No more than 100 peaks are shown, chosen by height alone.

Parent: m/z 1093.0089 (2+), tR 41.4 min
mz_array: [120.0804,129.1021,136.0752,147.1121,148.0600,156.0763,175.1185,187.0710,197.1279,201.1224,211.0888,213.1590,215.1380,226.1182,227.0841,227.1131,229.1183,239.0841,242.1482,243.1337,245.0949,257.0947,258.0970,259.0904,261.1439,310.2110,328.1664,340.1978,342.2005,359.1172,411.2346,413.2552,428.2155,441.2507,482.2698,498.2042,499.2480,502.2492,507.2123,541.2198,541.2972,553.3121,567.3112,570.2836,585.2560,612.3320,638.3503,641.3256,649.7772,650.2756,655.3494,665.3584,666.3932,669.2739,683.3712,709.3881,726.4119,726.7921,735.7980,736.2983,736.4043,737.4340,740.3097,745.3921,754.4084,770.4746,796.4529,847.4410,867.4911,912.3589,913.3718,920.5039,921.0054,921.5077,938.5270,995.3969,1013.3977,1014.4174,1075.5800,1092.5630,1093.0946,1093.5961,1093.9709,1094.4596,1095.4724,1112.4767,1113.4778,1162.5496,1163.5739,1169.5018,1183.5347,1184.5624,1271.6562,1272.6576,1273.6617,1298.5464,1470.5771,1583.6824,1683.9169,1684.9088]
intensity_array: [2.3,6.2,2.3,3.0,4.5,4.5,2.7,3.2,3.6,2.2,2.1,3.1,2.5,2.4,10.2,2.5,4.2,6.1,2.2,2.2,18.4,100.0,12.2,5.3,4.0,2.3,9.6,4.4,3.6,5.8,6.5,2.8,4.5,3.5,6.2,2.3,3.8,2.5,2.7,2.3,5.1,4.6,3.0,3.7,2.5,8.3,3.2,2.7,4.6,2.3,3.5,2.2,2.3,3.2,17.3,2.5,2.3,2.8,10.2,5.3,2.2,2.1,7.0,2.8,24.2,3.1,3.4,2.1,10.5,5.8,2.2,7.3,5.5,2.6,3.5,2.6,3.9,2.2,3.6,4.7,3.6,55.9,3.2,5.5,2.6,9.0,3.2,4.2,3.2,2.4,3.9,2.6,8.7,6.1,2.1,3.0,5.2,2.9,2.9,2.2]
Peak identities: 148.0600 y1, 261.1439 y2, 541.2198 b4, 669.2739 b5, 740.3097 b6, 912.3589 b8, 1013.3977 b9, 1112.4767 b10, 1169.5018 b11, 585.2560 b11 2+, 1298.5464 b12, 649.7772 b12 2+, 1470.5771 b14, 735.7980 b14 2+, 1583.6824 b15, 243.1337 y2-H2O, 226.1182 b2-H2O, 995.3969 b9-H2O, 726.7921 b14-H2O 2+, 650.2756 b12 2+ 13C, 736.2983 b14 2+ 13C, 1113.4778 b10 13C
Proposed peptides:
1. (+57.02)-SVHC(+57.02)QAGDTVGEGDLLVELE (confidence 50%)
2. SVH(+57.02)C(+57.02)QAGDTVGEGDLLVELE (confidence 20%)
The fragments leave the site open.

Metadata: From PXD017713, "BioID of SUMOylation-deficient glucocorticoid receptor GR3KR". Organism(s): Homo sapiens. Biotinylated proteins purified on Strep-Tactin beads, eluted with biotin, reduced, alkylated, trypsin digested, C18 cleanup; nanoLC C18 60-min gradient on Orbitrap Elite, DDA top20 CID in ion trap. The sample: strain: Flp-In 293 T-REx; material: cells; genotype: BirA*-GR3KR SUMOylation-deficient glucocorticoid receptor (K277,293,703R), tetracycline-inducible; treatment: dexamethasone; time: 6 h; extract: Strep-Tactin biotin pull-down. The digesting enzyme was trypsin. Acquired on LTQ Orbitrap Elite with HCD.